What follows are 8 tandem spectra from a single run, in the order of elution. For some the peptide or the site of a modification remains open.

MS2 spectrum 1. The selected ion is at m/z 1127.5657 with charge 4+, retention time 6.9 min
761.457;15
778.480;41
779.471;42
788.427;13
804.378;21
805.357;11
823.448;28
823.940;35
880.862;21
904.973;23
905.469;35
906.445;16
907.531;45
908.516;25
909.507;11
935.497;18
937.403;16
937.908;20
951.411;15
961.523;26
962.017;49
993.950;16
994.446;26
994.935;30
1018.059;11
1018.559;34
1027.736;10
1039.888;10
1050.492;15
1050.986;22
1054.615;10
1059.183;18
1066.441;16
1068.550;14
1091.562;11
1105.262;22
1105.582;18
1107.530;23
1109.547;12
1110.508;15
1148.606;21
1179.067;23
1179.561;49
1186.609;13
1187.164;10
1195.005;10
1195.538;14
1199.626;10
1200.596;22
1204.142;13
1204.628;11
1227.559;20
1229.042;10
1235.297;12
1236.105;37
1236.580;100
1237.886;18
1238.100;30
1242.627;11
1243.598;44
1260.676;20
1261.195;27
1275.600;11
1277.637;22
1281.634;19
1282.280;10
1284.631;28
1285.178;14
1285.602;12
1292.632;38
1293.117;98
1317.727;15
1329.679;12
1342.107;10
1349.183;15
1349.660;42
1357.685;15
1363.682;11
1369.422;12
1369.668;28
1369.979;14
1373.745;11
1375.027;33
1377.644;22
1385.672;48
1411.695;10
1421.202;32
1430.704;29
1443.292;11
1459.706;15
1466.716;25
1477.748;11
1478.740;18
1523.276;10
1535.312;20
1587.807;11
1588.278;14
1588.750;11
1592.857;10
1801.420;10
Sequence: unassigned

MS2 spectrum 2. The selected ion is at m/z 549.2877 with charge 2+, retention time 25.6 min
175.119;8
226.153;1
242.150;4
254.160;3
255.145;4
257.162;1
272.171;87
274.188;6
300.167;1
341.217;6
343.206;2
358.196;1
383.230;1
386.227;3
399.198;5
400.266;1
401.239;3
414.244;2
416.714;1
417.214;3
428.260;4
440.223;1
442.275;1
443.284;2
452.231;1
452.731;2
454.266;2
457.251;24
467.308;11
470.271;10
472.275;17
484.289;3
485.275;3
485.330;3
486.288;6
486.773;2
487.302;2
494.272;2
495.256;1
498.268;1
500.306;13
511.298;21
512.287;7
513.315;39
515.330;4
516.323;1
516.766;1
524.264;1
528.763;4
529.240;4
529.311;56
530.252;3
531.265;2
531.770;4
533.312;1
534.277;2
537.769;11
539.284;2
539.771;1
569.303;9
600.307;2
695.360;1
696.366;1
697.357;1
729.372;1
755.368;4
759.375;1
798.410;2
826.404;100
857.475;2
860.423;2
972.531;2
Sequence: SVRGEAPEPR
Chance of being right: 0.98
Ion assignments: [(175.119, "y1 +R"), (272.171, "y2 +P"), (498.268, "y4 +PE"), (569.303, "y5 +A"), (755.368, "y7 +GE"), (343.206, "b3 +SVR"), (600.307, "b6 +GEA"), (697.357, "b7 +P"), (826.404, "b8 +E"), (254.160, "y2-H2O"), (255.145, "y2-NH3"), (798.410, "a8")]

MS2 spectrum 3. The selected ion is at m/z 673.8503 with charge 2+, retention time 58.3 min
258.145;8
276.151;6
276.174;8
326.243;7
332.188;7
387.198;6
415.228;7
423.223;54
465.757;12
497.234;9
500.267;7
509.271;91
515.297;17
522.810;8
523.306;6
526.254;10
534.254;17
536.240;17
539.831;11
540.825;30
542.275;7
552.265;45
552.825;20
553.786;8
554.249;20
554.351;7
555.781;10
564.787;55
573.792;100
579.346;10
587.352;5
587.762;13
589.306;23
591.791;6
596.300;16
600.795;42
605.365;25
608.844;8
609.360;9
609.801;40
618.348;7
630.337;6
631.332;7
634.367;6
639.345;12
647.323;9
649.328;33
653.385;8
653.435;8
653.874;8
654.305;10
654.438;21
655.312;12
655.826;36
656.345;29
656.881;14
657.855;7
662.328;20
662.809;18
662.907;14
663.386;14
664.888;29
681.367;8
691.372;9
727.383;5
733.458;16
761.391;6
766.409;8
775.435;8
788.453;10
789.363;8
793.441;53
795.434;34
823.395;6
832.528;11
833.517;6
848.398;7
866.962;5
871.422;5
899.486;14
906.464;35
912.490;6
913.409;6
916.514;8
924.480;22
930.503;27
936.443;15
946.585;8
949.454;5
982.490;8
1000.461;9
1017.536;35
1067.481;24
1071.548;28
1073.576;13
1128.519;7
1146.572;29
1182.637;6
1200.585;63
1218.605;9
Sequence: SIQ(+0.98)SHLKEFQ(+0.98)K
Chance of being right: 0.99
Ion assignments: [(276.151, "y2 +Q(+0.98)K"), (423.223, "y3 +F"), (552.265, "y4 +E"), (793.441, "y6 +LK"), (930.503, "y7 +H"), (465.757, "y7^2"), (1017.536, "y8 +S"), (509.271, "y8^2"), (1146.572, "y9 +Q(+0.98)"), (573.792, "y9^2"), (630.337, "y10^2 +I"), (554.249, "b5"), (795.434, "b7 +LK"), (924.480, "b8 +E"), (1071.548, "b9 +F"), (1200.585, "b10 +Q(+0.98)"), (600.795, "b10^2"), (258.145, "y2-H2O"), (534.254, "y4-H2O"), (775.435, "y6-H2O"), (912.490, "y7-H2O"), (500.267, "y8-H2O^2"), (564.787, "y9-H2O^2"), (536.240, "b5-H2O"), (649.328, "b6-H2O"), (906.464, "b8-H2O"), (591.791, "b10-H2O^2")]

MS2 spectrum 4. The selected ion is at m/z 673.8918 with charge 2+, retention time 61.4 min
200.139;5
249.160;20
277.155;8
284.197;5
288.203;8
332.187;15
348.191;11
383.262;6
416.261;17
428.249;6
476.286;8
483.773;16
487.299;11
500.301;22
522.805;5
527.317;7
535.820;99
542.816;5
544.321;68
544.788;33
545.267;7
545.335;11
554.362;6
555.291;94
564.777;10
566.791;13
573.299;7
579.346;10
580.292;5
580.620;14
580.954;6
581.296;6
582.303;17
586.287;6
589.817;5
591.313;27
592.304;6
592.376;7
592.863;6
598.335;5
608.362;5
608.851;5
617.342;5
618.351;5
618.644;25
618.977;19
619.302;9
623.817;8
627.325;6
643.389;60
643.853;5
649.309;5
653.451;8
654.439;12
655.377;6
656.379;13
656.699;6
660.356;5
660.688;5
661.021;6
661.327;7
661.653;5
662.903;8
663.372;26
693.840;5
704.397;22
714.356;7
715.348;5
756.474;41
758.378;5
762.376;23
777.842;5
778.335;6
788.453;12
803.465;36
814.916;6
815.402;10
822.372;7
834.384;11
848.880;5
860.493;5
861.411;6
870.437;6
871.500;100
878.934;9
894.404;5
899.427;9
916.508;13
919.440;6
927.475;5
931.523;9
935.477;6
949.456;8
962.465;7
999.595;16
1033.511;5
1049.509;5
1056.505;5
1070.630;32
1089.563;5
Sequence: YIAKN(+0.98)IVGAGLAR
Chance of being right: 0.99
Ion assignments: [(416.261, "y4"), (487.299, "y5 +A"), (544.321, "y6 +G"), (643.389, "y7 +V"), (756.474, "y8 +I"), (871.500, "y9 +N(+0.98)"), (999.595, "y10 +K"), (500.301, "y10^2"), (1070.630, "y11 +A"), (535.820, "y11^2"), (277.155, "b2 +YI"), (348.191, "b3 +A"), (476.286, "b4 +K"), (591.313, "b5 +N(+0.98)"), (704.397, "b6 +I"), (803.465, "b7 +V"), (860.493, "b8 +G"), (931.523, "b9 +A"), (573.299, "b5-H2O"), (249.160, "a2"), (200.139, "internal-AK"), (428.249, "internal-IAKN(+0.98)")]

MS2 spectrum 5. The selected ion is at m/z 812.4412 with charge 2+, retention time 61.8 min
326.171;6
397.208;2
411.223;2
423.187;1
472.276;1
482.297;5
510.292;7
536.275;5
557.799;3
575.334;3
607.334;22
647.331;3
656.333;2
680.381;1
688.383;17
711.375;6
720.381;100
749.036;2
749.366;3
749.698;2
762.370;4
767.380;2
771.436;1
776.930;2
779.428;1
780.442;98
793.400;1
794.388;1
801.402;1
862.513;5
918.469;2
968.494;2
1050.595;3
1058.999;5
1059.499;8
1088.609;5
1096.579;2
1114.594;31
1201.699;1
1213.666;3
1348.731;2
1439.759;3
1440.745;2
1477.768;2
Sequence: ALPQ(+0.98)VPVRPELM(+15.99)EK
Chance of being right: 0.95
Ion assignments: [(423.187, "y3 +M(+15.99)EK"), (536.275, "y4 +L"), (762.370, "y6 +PE"), (918.469, "y7 +R"), (1114.594, "y9 +PV"), (557.799, "y9^2"), (1213.666, "y10 +V"), (1439.759, "y12 +PQ(+0.98)"), (720.381, "y12^2"), (776.930, "y13^2 +L"), (411.223, "b4"), (510.292, "b5 +V"), (862.513, "b8 +PVR"), (1088.609, "b10 +PE"), (1201.699, "b11 +L"), (1348.731, "b12 +M(+15.99)"), (1477.768, "b13 +E"), (472.276, "y4-CH4SO"), (1050.595, "y9-CH4SO"), (1096.579, "y9-H2O"), (688.383, "y12-CH4SO^2"), (711.375, "y12-H2O^2"), (482.297, "a5"), (780.442, "prec-CH4SO^2"), (326.171, "internal-PQ(+0.98)V")]

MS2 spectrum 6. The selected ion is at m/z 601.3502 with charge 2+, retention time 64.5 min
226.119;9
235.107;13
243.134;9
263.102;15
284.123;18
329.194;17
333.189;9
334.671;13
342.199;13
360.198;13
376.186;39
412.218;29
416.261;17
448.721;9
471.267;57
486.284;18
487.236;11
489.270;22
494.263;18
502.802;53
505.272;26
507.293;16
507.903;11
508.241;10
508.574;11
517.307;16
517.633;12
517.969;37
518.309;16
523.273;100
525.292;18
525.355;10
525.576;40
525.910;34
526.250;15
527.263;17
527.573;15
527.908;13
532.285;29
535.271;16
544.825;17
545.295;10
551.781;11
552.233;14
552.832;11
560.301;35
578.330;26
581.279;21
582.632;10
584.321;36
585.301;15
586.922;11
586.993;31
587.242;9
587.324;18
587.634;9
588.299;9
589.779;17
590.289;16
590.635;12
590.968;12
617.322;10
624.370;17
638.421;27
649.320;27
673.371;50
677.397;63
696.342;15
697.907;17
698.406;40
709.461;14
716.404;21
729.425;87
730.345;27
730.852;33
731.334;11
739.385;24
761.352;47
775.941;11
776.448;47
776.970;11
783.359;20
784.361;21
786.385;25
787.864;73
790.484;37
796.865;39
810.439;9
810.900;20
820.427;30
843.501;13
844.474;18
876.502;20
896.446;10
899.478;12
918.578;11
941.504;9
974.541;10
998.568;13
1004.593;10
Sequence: PADKIVFAGVGK
Chance of being right: 0.90
Ion assignments: [(578.330, "y6"), (677.397, "y7 +V"), (790.484, "y8 +I"), (918.578, "y9 +K"), (517.307, "y10^2 +D"), (552.832, "y11^2 +A"), (284.123, "b3 +PAD"), (412.218, "b4 +K"), (624.370, "b6 +IV"), (998.568, "b10"), (507.293, "b5-H2O")]

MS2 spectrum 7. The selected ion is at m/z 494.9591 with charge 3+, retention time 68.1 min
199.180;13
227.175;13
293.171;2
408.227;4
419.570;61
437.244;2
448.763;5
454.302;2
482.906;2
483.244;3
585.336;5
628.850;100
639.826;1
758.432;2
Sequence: unknown

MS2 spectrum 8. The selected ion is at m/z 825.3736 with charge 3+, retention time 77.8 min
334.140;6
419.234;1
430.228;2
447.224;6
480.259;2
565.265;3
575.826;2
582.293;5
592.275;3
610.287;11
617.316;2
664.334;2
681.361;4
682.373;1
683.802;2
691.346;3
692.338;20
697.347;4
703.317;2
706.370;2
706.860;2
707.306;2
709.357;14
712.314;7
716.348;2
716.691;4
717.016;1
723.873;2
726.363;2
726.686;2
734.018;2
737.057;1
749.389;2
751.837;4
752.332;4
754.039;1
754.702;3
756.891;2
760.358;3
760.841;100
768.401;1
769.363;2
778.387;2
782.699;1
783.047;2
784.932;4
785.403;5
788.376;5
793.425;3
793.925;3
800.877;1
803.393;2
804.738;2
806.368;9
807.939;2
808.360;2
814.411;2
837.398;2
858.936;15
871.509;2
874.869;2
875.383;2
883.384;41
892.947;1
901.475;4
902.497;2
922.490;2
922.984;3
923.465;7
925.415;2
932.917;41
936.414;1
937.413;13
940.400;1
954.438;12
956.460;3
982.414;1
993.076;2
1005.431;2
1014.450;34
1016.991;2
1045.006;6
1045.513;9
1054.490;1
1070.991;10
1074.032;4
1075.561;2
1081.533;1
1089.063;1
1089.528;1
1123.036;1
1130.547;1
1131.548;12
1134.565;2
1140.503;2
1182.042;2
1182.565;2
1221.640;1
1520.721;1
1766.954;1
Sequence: FGELYVNMPGPESSQ(+0.98)GYHTGFR
Chance of being right: 0.95
Ion assignments: [(480.259, "y4"), (617.316, "y5 +H"), (837.398, "y7 +GY"), (1140.503, "y10 +SSQ(+0.98)"), (683.802, "y12^2 +PE"), (712.314, "y13^2 +G"), (760.841, "y14^2 +P"), (883.384, "y16^2 +NM"), (932.917, "y17^2 +V"), (1014.450, "y18^2 +Y"), (1070.991, "y19^2 +L"), (334.140, "b3 +FGE"), (447.224, "b4 +L"), (610.287, "b5 +Y"), (709.357, "b6 +V"), (954.438, "b8 +NM"), (703.317, "y13-H2O^2"), (751.837, "y14-H2O^2"), (752.332, "y14-NH3^2"), (874.869, "y16-NH3^2"), (592.275, "b5-H2O"), (691.346, "b6-H2O"), (806.368, "b7-NH3"), (937.413, "b8-NH3"), (582.293, "a5"), (681.361, "a6")]

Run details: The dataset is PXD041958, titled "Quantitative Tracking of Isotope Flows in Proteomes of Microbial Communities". Sample conditions: organism: acid mine drainage microbial community; material: biofilm; time: time point 0; setting: laboratory bioreactor, 40 °C, aerobic. Digested with trypsin. Instrument: LTQ Orbitrap Velos; fragmentation: CID.